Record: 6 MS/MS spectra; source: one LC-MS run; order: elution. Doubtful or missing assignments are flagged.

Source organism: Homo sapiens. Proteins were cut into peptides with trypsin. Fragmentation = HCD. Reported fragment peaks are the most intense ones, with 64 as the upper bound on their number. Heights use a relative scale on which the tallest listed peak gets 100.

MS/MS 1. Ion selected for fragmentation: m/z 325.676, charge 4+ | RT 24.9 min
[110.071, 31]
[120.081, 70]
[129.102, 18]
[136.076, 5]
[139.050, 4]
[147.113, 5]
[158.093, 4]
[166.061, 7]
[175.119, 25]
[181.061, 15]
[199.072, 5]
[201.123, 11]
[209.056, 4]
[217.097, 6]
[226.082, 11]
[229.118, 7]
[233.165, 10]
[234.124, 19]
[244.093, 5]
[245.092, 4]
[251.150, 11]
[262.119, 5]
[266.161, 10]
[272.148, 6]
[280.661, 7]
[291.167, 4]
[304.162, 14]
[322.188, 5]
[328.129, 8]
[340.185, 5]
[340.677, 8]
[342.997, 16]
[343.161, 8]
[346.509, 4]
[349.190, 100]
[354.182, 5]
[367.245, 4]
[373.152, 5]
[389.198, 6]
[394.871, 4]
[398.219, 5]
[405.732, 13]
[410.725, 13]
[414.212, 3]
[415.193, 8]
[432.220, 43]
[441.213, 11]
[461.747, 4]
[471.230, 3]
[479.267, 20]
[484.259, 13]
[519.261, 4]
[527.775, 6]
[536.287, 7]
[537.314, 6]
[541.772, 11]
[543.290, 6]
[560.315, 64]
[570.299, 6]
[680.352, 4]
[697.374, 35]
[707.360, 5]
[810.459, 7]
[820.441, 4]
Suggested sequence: VENFIHKQER
Est. probability: 99%
Marked peaks:
y5^2 349.190
immonium F 120.081
y4 560.315
y3 432.220
y5 697.374
immonium H 110.071
y1 175.119
y7^2 479.267
internal NF-CO 234.124
y2 304.162
y6^2 405.732
internal IH 251.150
internal EN-H2O 226.082
a2 201.123
internal HK 266.161
y5-NH3^2 340.677
y3-NH3 415.193
b3 343.161
b2 229.118
y6 810.459
y4^2 280.661
y8^2 536.287
y4-NH3^2 272.148
y8-NH3^2 527.775
y4-NH3 543.290
internal FIH 398.219
internal NF 262.119
y5-H2O^2 340.185
internal EN 244.093
y1-NH3 158.093
y5-NH3 680.352
y3-H2O 414.212

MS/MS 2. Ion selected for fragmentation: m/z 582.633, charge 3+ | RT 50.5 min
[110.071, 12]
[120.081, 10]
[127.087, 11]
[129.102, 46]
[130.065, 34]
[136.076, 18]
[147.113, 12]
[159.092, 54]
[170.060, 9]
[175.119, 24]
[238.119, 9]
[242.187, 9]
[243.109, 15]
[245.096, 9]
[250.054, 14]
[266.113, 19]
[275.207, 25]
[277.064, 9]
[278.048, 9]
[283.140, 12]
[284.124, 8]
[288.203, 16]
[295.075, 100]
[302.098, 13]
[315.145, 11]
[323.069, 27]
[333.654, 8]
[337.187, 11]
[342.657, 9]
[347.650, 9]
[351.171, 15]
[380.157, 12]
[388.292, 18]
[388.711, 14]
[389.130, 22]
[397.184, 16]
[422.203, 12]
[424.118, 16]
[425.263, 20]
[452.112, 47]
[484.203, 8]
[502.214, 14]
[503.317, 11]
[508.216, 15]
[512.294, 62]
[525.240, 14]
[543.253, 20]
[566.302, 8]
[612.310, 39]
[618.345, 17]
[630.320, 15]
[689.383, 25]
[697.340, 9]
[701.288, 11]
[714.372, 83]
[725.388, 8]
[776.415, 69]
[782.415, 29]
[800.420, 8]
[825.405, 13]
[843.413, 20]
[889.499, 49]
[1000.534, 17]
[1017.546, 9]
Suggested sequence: [Carbamyl]-EKNQWQLSADDLKK
Est. probability: 99%
Marked peaks:
y12-H2O^2 714.372
y7 776.415
immonium W 159.092
y8 889.499
y1-H2O 129.102
y6 689.383
y2 275.207
internal SADD 389.130
b4 543.253
y3 388.292
y9-NH3 1000.534
y5 618.345
b3-H2O 397.184
b4-H2O 525.240
y7^2 388.711
internal ADD 302.098
y1 147.113
b2-H2O 283.140
y4 503.317
b2-NH3 284.124

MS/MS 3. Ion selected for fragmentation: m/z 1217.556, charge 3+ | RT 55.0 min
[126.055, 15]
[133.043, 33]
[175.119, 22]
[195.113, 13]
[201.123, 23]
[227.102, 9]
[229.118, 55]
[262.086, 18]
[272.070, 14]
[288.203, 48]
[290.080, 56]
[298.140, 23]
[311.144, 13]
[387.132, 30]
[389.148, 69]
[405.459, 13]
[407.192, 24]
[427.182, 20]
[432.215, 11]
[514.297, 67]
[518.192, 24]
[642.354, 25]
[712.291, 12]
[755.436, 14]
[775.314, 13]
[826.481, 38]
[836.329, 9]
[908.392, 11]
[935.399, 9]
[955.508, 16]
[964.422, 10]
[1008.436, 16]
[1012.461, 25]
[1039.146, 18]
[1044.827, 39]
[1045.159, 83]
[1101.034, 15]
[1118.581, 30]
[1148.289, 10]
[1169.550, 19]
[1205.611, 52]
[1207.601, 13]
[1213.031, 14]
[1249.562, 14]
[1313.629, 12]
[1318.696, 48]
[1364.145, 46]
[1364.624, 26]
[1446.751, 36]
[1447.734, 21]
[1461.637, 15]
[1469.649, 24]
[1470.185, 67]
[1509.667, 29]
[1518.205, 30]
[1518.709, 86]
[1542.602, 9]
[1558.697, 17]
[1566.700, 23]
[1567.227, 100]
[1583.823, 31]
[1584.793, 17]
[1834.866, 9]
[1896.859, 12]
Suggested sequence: VEC[Carbamidomethyl]EPPPDTQC[Carbamidomethyl]HVTC[Carbamidomethyl]Q[Deamidated]QHQLSYEALQPELR
Est. probability: 35%
Lower-ranked matches: VEC[Carbamidomethyl]EPPPDTQC[Carbamidomethyl]HVTC[Carbamidomethyl]QQ[Deamidated]HQLSYEALQPELR, probability 30%; VEC[Carbamidomethyl]EPPPDTQC[Carbamidomethyl]HVTC[Carbamidomethyl]QQHQ[Deamidated]LSYEALQPELR, probability 25%
Marked peaks, taking the likeliest candidate:
y26^2 1567.227
y25^2 1518.709
b3 389.148
y4 514.297
y24^2 1470.185
internal EC[Carbamidomethyl] 290.080
b2 229.118
y10 1205.611
y2 288.203
y11 1318.696
y22^2 1364.145
y7 826.481
y12 1446.751
immonium C(cam) 133.043
y13 1583.823
internal C[Carbamidomethyl]EP 387.132
y9 1118.581
y25-H2O^2 1509.667
y5 642.354
internal PPPD 407.192
b4 518.192
a2 201.123
y1 175.119
y19^2 1169.550
internal TC[Carbamidomethyl] 262.086
y26-NH3^2 1558.697
y8 955.508
y24-NH3^2 1461.637
y18^2 1101.034
y6 755.436
internal EC[Carbamidomethyl]-H2O 272.070
y20^2 1249.562
internal PP 195.113
b13^2 775.314
b6 712.291
y21^2 1313.629
internal EP 227.102

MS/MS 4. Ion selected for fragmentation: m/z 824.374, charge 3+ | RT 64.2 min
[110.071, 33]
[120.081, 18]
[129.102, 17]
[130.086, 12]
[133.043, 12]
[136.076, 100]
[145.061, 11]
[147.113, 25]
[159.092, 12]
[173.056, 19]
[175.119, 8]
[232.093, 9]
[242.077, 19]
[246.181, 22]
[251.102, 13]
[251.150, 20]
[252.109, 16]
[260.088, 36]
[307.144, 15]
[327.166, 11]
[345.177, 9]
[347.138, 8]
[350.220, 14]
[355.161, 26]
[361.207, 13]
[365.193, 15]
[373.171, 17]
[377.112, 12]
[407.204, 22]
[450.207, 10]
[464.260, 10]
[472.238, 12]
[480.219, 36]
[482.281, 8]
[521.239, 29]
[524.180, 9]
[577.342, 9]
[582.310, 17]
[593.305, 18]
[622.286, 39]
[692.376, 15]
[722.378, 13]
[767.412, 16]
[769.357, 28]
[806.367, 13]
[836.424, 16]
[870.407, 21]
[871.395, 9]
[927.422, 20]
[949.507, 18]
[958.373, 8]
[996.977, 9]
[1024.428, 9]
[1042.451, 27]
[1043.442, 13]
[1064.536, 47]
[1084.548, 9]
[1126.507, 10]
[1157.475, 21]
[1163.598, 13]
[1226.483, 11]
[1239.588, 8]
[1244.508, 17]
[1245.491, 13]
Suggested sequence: DGSIVIHNLDYSDN[Deamidated]GTFTC[Carbamidomethyl]DVK
Est. probability: 99%
Marked peaks:
immonium Y 136.076
b10 1064.536
y5 622.286
b3 260.088
internal HNLD 480.219
immonium H 110.071
y4 521.239
y6 769.357
y9 1042.451
b4-H2O 355.161
y1 147.113
y2 246.181
y10 1157.475
y7 870.407
internal IH 251.150
y8 927.422
b2 173.056
b3-H2O 242.077
immonium F 120.081
b9 949.507
y1-H2O 129.102
b4 373.171
y11 1244.508
b8 836.424
internal HN 252.109
internal IHN 365.193
internal VIH 350.220
internal YS 251.102
b7 722.378
y3 361.207
internal TC[Carbamidomethyl]D 377.112
b5 472.238
y1-NH3 130.086
immonium C(cam) 133.043
a2 145.061
internal VIHN 464.260
a4 345.177
a3 232.093
internal FTC[Carbamidomethyl]D 524.180

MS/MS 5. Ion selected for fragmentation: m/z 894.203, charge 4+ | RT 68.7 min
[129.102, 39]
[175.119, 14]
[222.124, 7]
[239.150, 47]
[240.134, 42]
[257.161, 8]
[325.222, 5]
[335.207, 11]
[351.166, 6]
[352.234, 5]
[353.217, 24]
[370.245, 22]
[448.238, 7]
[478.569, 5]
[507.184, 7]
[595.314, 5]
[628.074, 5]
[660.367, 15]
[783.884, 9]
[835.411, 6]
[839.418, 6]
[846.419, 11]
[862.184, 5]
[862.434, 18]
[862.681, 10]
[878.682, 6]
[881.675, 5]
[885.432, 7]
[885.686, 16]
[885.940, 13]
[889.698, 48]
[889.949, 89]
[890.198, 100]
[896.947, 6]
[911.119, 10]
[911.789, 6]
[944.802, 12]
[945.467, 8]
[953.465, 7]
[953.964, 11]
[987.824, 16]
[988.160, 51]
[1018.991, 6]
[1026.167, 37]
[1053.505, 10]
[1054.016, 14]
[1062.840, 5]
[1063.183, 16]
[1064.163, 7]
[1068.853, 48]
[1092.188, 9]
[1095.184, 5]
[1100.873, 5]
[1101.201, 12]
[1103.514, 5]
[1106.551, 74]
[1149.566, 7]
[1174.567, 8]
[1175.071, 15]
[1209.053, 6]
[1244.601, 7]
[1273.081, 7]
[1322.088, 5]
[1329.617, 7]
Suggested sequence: QKLQDETNLRLEAENNLAAYRQEADEATLAR
Est. probability: 99%
Marked peaks:
prec-NH3^4 isotope 890.198
prec-NH3^4 889.949
y29^3 1106.551
y26^3 isotope 988.160
prec-H2O^4 889.698
y28^3 1068.853
b2-H2O 239.150
b2-NH3 240.134
y27^3 1026.167
b3-NH3 353.217
b3 370.245
y30^4 isotope 862.434
y26^3 987.824
y21^2 isotope 1175.071
y6 660.367
y1 175.119
y19^2 isotope 1054.016
y25^3 944.802
y8 846.419
y17^2 isotope 953.964
y24^3 911.119
y19^2 1053.505
y30^4 2nd isotope 862.681
y21^2 1174.567
b2 257.161
y17^2 953.465
b20-NH3^2 1149.566
y15^2 839.418
y22^3 835.411
y30^4 862.184
b5-H2O 595.314
y10 1103.514
b3-H2O 352.234

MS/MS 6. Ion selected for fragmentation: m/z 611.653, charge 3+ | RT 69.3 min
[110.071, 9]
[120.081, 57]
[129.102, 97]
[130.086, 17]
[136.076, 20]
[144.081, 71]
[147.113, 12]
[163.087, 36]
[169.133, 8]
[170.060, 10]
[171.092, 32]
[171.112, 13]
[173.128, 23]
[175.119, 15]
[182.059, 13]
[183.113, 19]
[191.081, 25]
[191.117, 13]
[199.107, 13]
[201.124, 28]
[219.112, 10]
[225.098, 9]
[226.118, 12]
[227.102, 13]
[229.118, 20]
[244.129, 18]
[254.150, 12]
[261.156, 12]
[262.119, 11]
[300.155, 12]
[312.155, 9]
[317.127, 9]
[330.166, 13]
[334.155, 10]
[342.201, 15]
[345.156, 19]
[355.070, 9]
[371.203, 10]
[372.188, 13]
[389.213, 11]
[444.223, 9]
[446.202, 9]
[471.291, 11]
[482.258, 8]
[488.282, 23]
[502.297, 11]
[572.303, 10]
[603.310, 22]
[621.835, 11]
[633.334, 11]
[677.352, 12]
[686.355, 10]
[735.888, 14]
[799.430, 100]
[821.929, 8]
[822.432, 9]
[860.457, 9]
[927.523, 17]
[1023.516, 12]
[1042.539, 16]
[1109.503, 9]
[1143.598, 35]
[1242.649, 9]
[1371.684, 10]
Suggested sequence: [Carbamyl]-FATVEVTDKPVDEALR
Est. probability: 99%
Marked peaks:
y7 799.430
immonium F 120.081
a1 163.087
y10 1143.598
b1 191.081
y4 488.282
y5 603.310
b3-H2O 345.156
y8 927.523
y9 1042.539
y1 175.119
y13^2 735.888
internal TVE 330.166
y12-H2O^2 677.352
y11^2 621.835
b2 262.119
y12^2 686.355
y10^2 572.303
y15^2 isotope 822.432
internal PVD 312.155
y11 1242.649
b4-H2O 444.223
y15^2 821.929